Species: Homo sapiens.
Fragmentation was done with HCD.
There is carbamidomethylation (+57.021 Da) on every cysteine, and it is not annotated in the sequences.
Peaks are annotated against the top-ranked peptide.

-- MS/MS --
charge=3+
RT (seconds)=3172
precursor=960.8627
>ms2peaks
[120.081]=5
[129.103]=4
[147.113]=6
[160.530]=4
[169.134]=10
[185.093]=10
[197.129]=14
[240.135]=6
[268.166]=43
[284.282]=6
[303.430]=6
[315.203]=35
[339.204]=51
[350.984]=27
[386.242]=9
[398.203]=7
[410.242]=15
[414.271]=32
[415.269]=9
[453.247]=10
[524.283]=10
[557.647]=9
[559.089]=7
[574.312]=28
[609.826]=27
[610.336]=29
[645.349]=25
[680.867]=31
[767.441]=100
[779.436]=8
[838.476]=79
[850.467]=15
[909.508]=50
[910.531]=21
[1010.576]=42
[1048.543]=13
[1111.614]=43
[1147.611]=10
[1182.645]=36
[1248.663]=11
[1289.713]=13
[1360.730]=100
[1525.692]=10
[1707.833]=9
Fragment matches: 147.11 [y1 +K] | 315.20 [y3 +PA] | 386.24 [y4 +A] | 767.44 [y9] | 838.48 [y10 +A] | 909.51 [y11 +A] | 1010.58 [y12 +T] | 1111.61 [y13 +T] | 1182.65 [y14 +A] | 1048.54 [b10] | 1147.61 [b11 +V] | 574.31 [b11++] | 609.83 [b12++ +A] | 1289.71 [b13 +A] | 645.35 [b13++] | 1360.73 [b14 +A] | 680.87 [b14++] | 129.10 [y1-H2O] | 169.13 [internal PV-CO] | 185.09 [internal PS] | 197.13 [internal PV] | 240.14 [internal AAP] | 268.17 [internal APV] | 339.20 [internal AAPV] | 410.24 [internal PVAAA] | 453.25 [internal PAAAAA] | 120.08 [imm(F)]
Proposed peptide: KAFLADPSAFVAAAPVAAATTAAPAAAAAPAK
Confidence: 90%
PTMs: none | Elemental formula: C132H210N34O38 | Monoisotopic mass: 2879.5545 Da | Share of listed intensity explained: 79% | Bond coverage: 14 of 31 | Measured neutral mass: 2879.566 Da